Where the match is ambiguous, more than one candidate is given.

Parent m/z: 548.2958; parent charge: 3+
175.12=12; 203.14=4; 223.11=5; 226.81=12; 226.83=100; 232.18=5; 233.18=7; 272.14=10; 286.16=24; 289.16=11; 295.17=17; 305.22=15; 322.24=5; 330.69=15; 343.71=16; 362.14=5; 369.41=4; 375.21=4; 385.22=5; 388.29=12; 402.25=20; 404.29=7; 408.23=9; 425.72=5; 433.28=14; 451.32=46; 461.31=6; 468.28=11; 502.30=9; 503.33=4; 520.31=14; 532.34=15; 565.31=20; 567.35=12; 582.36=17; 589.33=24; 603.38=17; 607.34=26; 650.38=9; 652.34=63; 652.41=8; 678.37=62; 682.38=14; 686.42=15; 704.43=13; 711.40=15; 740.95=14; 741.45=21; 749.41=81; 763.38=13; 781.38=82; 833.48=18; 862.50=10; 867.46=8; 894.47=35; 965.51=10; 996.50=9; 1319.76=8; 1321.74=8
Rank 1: [TMTpro]-QSSAALESYLNR, probability 99%
Calculated monoisotopic mass: 1641.8647 Da
Matched intensity: 50%
Bond coverage: 11 of 11
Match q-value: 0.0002
Assigned peaks: y1 175.12; y2 289.16; y3 402.25; y4 565.31; y5 652.34; y6 781.38; y7 894.47; y8 965.51; b1 433.28; b2 520.31; b3 607.34; b4 678.37; b5 749.41; b6 862.50; y2-NH3 272.14; y3-NH3 385.22; y6-H2O 763.38; b2-H2O 502.30; b3-H2O 589.33; a4 650.38; intact tag 305.22

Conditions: The proteins were cleaved with trypsin. The mass spectrometer was Orbitrap Fusion Lumos.